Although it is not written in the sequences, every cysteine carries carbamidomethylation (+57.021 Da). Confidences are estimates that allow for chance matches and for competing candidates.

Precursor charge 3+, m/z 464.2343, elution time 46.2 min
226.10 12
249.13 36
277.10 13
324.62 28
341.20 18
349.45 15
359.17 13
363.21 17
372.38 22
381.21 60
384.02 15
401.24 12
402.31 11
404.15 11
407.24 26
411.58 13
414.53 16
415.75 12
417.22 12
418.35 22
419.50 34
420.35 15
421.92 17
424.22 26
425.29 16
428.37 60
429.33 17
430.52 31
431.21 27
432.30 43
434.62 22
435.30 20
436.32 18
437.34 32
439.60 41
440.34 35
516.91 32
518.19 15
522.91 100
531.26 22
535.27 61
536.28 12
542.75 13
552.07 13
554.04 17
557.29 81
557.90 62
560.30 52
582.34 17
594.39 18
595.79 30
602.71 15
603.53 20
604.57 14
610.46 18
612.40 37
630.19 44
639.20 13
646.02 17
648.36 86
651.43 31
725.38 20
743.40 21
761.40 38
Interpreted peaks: 407.24 -> y3; 535.27 -> y4; 648.36 -> y5; 761.40 -> y6; 381.21 -> y6²⁺; 516.91 -> y9²⁺; 560.30 -> y10²⁺; 595.79 -> y11²⁺; 359.17 -> b4; 531.26 -> b6; 630.19 -> b7; 743.40 -> b8; 341.20 -> b4-H2O; 725.38 -> b8-H2O; 372.38 -> b8²⁺ or y6-H2O²⁺; 536.28 -> y4 isotope
Ranking:
1) EAASN[Deamidated]GVLIQMEK [98%]
PTMs: deamidation on N5
Formula: C58H99N15O22S
Calculated monoisotopic mass: 1389.6810 Da
Mass error: +0.1 ppm
Intensity explained: 32%
Backbone bonds with an ion: 8 of 12
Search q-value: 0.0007
Order taken from the database: E1-A2, N5-G6, M11-K13

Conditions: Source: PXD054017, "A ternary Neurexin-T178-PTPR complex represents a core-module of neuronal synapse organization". The study's record names Mus musculus and Rattus norvegicus. The proteins underwent trypsin digestion. Fragment masses are of low resolution, good to about 0.5 m/z.